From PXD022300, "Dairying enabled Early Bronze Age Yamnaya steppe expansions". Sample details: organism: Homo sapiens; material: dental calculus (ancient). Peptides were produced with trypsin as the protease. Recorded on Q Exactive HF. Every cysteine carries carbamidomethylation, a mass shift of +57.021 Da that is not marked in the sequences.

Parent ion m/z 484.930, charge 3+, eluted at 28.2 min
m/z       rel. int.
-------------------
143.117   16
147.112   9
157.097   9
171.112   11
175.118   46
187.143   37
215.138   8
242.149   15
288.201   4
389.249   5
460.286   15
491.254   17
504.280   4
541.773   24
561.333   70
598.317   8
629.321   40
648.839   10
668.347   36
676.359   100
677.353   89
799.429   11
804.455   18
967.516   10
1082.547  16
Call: VGTIDYKDTATLR - 0.99
Modified residues: none | Elemental formula: C63H105N17O22 | Cleavages seen: 12 of 12 | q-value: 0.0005
Interpreted peaks:
ion	m/z
y6	676.359
y12++	677.353
y5	561.333
y1	175.118
internal TI-CO	187.143
y12-H2O++	668.347
y9++	541.773
y7	804.455
y9	1082.547
y4	460.286
y8	967.516
y11++	648.839
b2	157.097
y10++	598.317
internal TI	215.138
y3	389.249
y2	288.201